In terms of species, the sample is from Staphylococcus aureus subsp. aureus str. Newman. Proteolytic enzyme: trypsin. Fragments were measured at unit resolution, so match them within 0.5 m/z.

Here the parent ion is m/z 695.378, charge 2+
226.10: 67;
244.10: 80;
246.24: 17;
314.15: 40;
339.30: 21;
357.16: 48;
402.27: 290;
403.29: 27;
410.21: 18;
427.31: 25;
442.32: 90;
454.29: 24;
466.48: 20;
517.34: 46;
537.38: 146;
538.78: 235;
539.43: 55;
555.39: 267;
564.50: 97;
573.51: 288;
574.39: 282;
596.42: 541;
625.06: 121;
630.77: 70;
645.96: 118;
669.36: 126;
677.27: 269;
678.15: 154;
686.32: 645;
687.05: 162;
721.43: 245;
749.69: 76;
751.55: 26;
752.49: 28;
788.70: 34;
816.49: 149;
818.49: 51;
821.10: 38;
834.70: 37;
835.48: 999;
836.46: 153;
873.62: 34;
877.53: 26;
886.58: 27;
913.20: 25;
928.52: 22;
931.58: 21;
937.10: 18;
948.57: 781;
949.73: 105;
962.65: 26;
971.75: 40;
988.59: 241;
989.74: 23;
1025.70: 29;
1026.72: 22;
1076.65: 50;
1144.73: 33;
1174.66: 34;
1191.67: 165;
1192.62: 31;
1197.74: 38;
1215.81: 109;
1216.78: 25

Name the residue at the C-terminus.
Arginine, R.

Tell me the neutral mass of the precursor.
1388.741 Da, from (m/z − 1.00728) × 2.

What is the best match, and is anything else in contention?
VVDKINFGDGVAR, confident

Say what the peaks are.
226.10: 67 [unknown];
244.10: 80 [unknown];
246.24: 17 [y2];
314.15: 40 [b3];
339.30: 21 [unknown];
357.16: 48 [unknown];
402.27: 290 [y4];
403.29: 27 [y4 M+1];
410.21: 18 [unknown];
427.31: 25 [unknown];
442.32: 90 [b4];
454.29: 24 [unknown];
466.48: 20 [unknown];
517.34: 46 [y5];
537.38: 146 [b5-H2O];
538.78: 235 [y10++];
539.43: 55 [unknown];
555.39: 267 [b5];
564.50: 97 [unknown];
573.51: 288 [unknown];
574.39: 282 [y6];
596.42: 541 [y11++];
625.06: 121 [unknown];
630.77: 70 [unknown];
645.96: 118 [y12++];
669.36: 126 [b6];
677.27: 269 [unknown];
678.15: 154 [unknown];
686.32: 645 [p-H2O++];
687.05: 162 [unknown];
721.43: 245 [y7];
749.69: 76 [unknown];
751.55: 26 [unknown];
752.49: 28 [unknown];
788.70: 34 [unknown];
816.49: 149 [b7];
818.49: 51 [y8-NH3];
821.10: 38 [unknown];
834.70: 37 [unknown];
835.48: 999 [y8];
836.46: 153 [y8 M+1];
873.62: 34 [b8];
877.53: 26 [unknown];
886.58: 27 [unknown];
913.20: 25 [unknown];
928.52: 22 [unknown];
931.58: 21 [y9-NH3];
937.10: 18 [unknown];
948.57: 781 [y9];
949.73: 105 [y9 M+1];
962.65: 26 [unknown];
971.75: 40 [unknown];
988.59: 241 [b9];
989.74: 23 [b9 M+1];
1025.70: 29 [unknown];
1026.72: 22 [unknown];
1076.65: 50 [y10];
1144.73: 33 [b11];
1174.66: 34 [y11-NH3];
1191.67: 165 [y11];
1192.62: 31 [y11 M+1];
1197.74: 38 [b12-H2O];
1215.81: 109 [b12];
1216.78: 25 [b12 M+1]

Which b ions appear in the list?
b3, b4, b5, b6, b7, b8, b9, b11 and b12.

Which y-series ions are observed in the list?
y2, y4, y5, y6, y7, y8, y9, y10, y11 and y12.

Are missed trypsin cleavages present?
Number missed: 1, directly after K4.

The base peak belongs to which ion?
m/z 835.48 is y8: the last 8 residues (NFGDGVAR), charge 1+.